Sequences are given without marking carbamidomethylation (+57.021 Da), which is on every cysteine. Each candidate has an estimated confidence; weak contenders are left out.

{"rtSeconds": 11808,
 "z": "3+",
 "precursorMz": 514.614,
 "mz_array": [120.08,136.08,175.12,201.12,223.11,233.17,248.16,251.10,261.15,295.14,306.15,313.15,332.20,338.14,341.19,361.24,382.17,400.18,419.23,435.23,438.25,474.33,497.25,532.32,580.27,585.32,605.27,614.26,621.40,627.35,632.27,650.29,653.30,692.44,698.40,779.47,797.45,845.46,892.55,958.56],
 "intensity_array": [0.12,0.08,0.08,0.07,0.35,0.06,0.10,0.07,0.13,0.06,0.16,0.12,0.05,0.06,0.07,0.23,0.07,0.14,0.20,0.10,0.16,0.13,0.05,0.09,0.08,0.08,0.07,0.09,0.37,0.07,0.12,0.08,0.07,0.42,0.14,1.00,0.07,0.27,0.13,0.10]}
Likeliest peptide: SYSPSQISAFILTK
Match probability: 0.99
Modified residues: none | Formula: C71H112N16O22 | Monoisotopic mass: 1540.8137 Da | Protein match: Heat shock protein (BN1205_000570, B6KHU4) | Species: Toxoplasma gondii | Order not fixed by the main ion series: S1-Y2, P4-Q6, T13-K14
Peak annotations: 120.08 = immonium F; 136.08 = immonium Y; 201.12 = int(IS); 223.11 = a2+; 248.16 = y2+; 251.10 = b2+; 295.14 = int(PSQ-H2O); 306.15 = int(SAF); 313.15 = int(PSQ); 332.20 = int(AFI); 338.14 = b3+; 361.24 = y3+; 400.18 = int(SPSQ); 419.23 = int(ISAF); 474.33 = y4+; 621.40 = y5+; 632.27 = b6-H2O+; 692.44 = y6+; 779.47 = y7+; 892.55 = y8+

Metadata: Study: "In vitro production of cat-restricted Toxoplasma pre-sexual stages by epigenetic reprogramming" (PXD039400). The study's record names Homo sapiens and Toxoplasma gondii RH. Sample conditions: strain: RH AP2XII-1 mAID / AP2XI-2 mAID; material: infected human foreskin fibroblast cells; genotype: AP2XII-1 and AP2XI-2 conditional double knockdown (auxin-inducible degron); treatment: indole-3-acetic acid (AP2 depletion); time: 48 h; medium: DMEM with 10% fetal bovine serum. Digested with trypsin. The instrument used was Q Exactive HF.